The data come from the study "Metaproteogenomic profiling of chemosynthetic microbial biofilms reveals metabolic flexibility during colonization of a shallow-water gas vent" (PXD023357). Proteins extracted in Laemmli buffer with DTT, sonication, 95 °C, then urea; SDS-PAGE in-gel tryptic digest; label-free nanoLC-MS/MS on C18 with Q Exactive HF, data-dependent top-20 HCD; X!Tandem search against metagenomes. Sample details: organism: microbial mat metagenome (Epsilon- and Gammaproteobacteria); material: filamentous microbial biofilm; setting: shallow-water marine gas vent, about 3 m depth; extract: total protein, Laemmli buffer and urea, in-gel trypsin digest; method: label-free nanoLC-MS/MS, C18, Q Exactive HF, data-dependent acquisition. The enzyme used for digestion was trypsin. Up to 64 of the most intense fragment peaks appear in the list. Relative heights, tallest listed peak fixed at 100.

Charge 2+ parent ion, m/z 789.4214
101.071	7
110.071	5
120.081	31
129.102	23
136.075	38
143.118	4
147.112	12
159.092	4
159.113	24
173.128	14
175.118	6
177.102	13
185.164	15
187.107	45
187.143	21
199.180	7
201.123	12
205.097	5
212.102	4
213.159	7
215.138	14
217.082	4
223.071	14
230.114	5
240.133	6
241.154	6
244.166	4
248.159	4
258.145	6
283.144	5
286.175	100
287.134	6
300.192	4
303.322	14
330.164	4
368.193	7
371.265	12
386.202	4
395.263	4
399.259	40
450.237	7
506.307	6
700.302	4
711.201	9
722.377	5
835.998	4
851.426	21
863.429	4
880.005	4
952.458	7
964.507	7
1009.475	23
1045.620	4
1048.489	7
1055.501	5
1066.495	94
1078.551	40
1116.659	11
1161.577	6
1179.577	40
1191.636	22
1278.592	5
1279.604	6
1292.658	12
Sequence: SVVIIGGGW(diox)GGLTMAK, 0.75
Precursor neutral mass: 1576.828 Da
Peak identities: b3 286.175, y11 1066.495, b2 187.107, y12 1179.577, b4 399.259, a2 159.113, y1-H2O 129.102, y10 1009.475, LT-CO internal 187.143, VI-CO internal 185.164, LT internal 215.138, y2-NH3 201.123, y1 147.112, y13 1292.658, a4 371.265, VI internal 213.159, y4 450.237, y11-H2O 1048.489, y9 952.458, y12-H2O 1161.577, imm W 159.092